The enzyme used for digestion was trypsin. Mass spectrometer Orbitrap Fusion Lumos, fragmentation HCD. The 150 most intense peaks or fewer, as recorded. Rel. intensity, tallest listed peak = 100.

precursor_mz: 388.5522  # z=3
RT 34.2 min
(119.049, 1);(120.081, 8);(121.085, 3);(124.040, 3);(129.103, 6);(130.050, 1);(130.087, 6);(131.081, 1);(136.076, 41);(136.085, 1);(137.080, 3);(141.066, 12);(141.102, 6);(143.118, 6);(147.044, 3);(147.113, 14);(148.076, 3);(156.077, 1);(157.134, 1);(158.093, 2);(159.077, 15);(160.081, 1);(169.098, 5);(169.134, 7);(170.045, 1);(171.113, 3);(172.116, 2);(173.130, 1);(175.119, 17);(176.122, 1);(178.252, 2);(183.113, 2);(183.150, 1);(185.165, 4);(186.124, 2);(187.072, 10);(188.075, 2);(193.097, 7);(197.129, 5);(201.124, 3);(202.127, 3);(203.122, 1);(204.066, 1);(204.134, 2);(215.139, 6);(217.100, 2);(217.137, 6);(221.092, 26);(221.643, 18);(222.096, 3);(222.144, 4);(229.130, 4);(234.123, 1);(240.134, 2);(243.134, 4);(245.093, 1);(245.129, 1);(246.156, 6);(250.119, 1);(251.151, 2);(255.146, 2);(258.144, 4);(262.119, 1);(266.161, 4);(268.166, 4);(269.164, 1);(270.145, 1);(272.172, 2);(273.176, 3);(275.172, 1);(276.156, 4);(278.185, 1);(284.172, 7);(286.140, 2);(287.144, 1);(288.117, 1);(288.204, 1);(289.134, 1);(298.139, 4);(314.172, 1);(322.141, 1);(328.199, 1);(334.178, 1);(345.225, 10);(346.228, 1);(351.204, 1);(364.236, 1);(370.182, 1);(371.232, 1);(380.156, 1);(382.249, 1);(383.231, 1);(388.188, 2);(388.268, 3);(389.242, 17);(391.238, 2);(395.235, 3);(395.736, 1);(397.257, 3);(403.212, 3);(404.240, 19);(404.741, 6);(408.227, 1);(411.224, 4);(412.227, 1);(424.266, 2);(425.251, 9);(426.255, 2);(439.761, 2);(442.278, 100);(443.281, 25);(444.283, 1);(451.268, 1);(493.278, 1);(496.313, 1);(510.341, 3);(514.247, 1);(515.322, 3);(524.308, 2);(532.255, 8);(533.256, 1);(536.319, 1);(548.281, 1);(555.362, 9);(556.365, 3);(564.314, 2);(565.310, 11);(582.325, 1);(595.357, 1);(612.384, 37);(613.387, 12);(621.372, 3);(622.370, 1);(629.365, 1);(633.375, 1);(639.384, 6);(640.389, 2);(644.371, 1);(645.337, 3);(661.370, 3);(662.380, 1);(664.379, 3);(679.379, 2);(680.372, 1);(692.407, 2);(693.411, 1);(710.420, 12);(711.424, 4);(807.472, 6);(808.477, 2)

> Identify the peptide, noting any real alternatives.
GEVAPAELLHK
Conf.: very high, 99%
Competing matches: none

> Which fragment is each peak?
129.103 y(1)-H2O, 130.087 y(1)-NH3, 147.113 y(1), 159.077 a(2), 160.081 a(2) isotope, 187.072 b(2), 188.075 b(2) isotope, 258.144 a(3), 266.161 y(2)-H2O, 284.172 y(2), 286.140 b(3), 287.144 b(3) isotope, 395.235 y(7)-H2O^2+, 395.736 y(7)-H2O^2+ isotope, 397.257 y(3), 404.240 y(7)^2+, 404.741 y(7)^2+ isotope, 439.761 y(8)^2+, 510.341 y(4), 582.325 prec^2+, 621.372 y(5)-H2O, 622.370 y(5)-H2O isotope, 639.384 y(5), 640.389 y(5) isotope, 692.407 y(6)-H2O, 693.411 y(6)-H2O isotope, 710.420 y(6), 711.424 y(6) isotope, 807.472 y(7), 808.477 y(7) isotope
Further peaks fit a co-eluting peptide: YGLPVAR (2+), giving 175.119 y(1), 221.092 b(2), 246.156 y(2), 334.178 b(3), 345.225 y(3), 442.278 y(4), 555.362 y(5), 612.384 y(6)